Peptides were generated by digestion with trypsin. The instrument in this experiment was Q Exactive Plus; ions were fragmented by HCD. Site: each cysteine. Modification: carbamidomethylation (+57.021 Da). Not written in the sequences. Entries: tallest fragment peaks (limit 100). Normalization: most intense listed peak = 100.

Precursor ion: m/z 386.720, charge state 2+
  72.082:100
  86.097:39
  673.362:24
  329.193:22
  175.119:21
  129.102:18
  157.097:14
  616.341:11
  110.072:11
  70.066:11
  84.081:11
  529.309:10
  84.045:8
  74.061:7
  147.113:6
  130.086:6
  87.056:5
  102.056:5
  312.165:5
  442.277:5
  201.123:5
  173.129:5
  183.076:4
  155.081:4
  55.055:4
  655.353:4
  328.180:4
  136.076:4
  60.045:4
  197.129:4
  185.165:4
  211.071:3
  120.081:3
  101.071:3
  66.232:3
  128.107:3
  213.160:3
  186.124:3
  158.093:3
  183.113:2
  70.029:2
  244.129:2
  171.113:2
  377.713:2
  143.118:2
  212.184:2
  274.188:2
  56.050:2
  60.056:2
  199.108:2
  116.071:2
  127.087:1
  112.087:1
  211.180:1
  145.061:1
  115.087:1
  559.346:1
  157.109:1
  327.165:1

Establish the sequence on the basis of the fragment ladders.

Charge 2+ and m/z 386.720 put the neutral mass of the precursor at 771.425 Da.

y series, C-terminal end first, starting from the mass of water plus a proton (19.018):
y1 175.119: +156.101 = R
y3 329.193: +154.074 = possibly G + P
y4 442.277: +113.084 = L/I
y5 529.309: +87.032 = S
y6 616.341: +87.032 = S
y7 673.362: +57.021 = G
Final y -> MH+: 99.07 = V

Start at 1.007 (a proton) and follow the b series from the N-terminus:
b(n) 157.097: +156.090 = possibly R, or G + V
b(n) 244.129: +87.032 = S

Putting the steps together: VGSSL<154.074>R. This is not a full sequence. Leu and Ile weigh the same, so both are written L.

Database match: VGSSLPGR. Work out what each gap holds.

154.074 Da is PG, whose residues add up to 154.074.
Total: 771.424 Da calculated, 771.425 Da from the precursor.

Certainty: secure, 99%
Peaks accounted for: 175.119 y1 +R; 329.193 y3 +PG; 442.277 y4 +L; 529.309 y5 +S; 616.341 y6 +S; 673.362 y7 +G; 157.097 b2 +VG; 244.129 b3 +S; 157.109 y1-H2O; 158.093 y1-NH3; 312.165 y3-NH3; 655.353 y7-H2O; 328.180 y7-H2O++; 129.102 a2; 377.713 parent-H2O++; 127.087 internal PG-CO; 145.061 internal GS; 155.081 internal PG; 173.129 internal SL-CO; 183.113 internal SL-H2O; 201.123 internal SL; 60.045 immonium S; 70.066 immonium P; 72.082 immonium V; 86.097 immonium L/I; 112.087 immonium R-NH3